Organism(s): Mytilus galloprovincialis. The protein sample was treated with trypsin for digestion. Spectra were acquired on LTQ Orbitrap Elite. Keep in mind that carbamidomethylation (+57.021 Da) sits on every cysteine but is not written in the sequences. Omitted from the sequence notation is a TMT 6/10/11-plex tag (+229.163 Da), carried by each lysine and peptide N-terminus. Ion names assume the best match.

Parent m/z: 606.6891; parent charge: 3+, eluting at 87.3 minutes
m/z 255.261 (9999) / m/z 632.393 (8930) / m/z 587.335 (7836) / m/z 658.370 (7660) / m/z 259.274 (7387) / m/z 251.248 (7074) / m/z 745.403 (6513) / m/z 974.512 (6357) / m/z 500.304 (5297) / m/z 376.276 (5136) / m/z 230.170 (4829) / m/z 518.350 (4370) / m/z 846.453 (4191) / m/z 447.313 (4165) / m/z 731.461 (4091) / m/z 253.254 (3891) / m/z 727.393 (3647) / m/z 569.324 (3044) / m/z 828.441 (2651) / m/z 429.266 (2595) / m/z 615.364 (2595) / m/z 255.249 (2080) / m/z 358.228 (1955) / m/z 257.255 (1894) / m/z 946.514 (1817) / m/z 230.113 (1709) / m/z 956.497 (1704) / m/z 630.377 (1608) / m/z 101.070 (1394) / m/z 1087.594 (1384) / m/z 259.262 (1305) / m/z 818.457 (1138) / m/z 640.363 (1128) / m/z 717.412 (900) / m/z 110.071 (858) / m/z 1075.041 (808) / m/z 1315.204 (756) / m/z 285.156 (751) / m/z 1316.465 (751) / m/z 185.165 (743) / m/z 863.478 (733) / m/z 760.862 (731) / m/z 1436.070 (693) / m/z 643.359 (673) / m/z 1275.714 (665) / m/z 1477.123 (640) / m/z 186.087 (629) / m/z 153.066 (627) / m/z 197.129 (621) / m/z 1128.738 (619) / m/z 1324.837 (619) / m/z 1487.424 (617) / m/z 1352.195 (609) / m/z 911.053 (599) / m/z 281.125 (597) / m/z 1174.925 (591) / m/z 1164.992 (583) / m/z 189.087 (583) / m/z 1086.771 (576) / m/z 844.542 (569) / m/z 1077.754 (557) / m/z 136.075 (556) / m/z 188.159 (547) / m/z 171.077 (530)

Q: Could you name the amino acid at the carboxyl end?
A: K, lysine.

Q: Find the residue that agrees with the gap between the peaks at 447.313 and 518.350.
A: A gap of 71.037 fits alanine (A), residue mass 71.037.

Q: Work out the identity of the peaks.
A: 376.276 [y1 +K]; 447.313 [y2 +A]; 518.350 [y3 +A]; 632.393 [y4 +N]; 731.461 [y5 +V]; 844.542 [y6 +L]; 358.228 [b1 +Q]; 429.266 [b2 +A]; 500.304 [b3 +A]; 587.335 [b4 +S]; 658.370 [b5 +A]; 745.403 [b6 +S]; 846.453 [b7 +T]; 974.512 [b8 +Q]; 1087.594 [b9 +L]; 615.364 [y4-17]; 569.324 [b4-18]; 640.363 [b5-18]; 727.393 [b6-18]; 828.441 [b7-18]; 956.497 [b8-18]; 630.377 [a5]; 717.412 [a6]; 818.457 [a7]; 946.514 [a8]; 171.077 [ST-18 internal]; 186.087 [NA internal]; 189.087 [ST internal]; 230.113 [TQ internal]; 285.156 [VNA internal]; 101.070 [Q immonium]; 230.170 [whole tag]

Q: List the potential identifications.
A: {"QAASASTQLVNAAK": "confident"}

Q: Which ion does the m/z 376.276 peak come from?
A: The signal at m/z 376.276 corresponds to y1, namely the last residue (K), charge 1+.

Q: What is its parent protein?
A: Talin (MGAL_10B081162, A0A8B6F0P5), residues 937 to 950.